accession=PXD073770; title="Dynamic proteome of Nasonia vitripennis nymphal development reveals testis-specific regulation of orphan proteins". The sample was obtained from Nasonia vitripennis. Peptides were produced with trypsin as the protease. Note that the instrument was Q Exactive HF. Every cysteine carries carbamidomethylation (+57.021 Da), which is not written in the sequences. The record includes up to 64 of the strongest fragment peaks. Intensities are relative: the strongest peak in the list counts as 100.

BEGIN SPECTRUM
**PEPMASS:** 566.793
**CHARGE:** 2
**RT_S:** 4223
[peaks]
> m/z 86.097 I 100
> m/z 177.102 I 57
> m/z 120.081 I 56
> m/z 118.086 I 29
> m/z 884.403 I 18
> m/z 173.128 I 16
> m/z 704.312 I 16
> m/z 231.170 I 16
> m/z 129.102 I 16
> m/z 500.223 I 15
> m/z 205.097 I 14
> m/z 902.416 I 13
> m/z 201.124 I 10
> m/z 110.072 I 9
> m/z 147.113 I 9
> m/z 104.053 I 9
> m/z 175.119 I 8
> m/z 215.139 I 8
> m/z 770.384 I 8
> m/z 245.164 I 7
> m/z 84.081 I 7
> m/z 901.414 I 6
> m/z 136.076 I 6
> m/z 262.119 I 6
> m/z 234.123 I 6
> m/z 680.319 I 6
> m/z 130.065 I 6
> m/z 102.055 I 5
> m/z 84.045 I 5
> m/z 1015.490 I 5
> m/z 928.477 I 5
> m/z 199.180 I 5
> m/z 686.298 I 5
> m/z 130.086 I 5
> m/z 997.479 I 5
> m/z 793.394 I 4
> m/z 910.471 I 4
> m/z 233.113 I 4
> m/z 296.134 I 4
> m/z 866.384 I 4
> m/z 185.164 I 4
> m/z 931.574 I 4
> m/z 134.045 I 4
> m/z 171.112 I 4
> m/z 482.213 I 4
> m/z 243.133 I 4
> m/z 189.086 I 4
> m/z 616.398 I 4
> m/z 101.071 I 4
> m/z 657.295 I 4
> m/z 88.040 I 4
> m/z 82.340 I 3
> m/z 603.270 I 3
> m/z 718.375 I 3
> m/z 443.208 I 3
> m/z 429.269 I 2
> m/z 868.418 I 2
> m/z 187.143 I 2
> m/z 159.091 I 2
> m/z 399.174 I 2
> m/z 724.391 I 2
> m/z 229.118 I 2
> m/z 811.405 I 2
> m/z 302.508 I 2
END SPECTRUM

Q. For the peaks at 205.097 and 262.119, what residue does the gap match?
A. A gap of 57.022 fits glycine (G), residue mass 57.021.

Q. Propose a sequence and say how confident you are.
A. GFGFGHTPTLV
Reliability: 99%

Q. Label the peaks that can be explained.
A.
86.10  imm(L/I)
110.07  imm(H)
118.09  y1
120.08  imm(F)
177.10  a2
187.14  int TL-CO
205.10  b2
215.14  int TL
231.17  y2
234.12  a3
262.12  b3
296.13  int GHT
399.17  int GFGH
429.27  y4
603.27  b6
686.30  b7-H2O
704.31  b7
724.39  y7
884.40  b9-H2O
902.42  b9
910.47  y9-H2O
928.48  y9
997.48  b10-H2O
1015.49  b10

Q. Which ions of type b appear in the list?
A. b2, b3, b6, b7, b9 and b10.

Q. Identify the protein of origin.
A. LIM zinc-binding domain-containing protein (A0A7M6W5M8), residues 383 to 393; the same sequence is also encoded elsewhere (other genes: 1).